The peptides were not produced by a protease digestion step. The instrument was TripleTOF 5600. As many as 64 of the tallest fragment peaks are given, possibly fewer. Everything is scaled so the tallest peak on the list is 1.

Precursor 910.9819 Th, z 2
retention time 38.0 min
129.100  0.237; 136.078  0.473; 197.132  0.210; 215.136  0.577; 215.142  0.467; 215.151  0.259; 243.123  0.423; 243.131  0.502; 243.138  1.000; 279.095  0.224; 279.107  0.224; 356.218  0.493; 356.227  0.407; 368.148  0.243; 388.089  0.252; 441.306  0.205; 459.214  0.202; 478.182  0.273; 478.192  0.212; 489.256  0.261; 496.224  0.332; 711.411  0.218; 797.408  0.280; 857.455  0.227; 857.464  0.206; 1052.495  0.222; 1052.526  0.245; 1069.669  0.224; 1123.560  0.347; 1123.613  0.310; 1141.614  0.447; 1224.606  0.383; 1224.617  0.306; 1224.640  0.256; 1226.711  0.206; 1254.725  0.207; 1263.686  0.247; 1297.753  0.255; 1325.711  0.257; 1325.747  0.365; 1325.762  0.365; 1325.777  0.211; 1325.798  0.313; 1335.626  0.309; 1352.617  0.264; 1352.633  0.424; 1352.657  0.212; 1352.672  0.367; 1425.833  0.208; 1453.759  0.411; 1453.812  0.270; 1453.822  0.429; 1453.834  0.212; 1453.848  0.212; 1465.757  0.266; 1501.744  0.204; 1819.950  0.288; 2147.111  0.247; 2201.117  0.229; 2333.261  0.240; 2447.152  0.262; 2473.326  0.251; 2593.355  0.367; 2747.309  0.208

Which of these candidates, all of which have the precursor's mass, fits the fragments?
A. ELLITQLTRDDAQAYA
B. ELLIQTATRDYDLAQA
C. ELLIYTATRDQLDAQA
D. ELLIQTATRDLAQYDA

Final answer: D, ELLIQTATRDLAQYDA.

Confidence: secure
Peak annotations: 243.131 -> b2 | 356.218 -> b3 | 136.078 -> Imm-Y | 215.142 -> a2 | 1141.614 -> b10 | 1352.633 -> y12 | 1224.606 -> y11 | 1325.747 -> b12 | 1123.560 -> y10 | 496.224 -> y4 | 1123.613 -> b10-H2O | 1335.626 -> y12-NH3 | 1453.812 -> b13 | 1465.757 -> y13 | 1297.753 -> a12 | 368.148 -> y3 | 857.455 -> b15-H2O++ | 1052.495 -> y9 | 478.192 -> y4-H2O | 1254.725 -> b11 | 1226.711 -> a11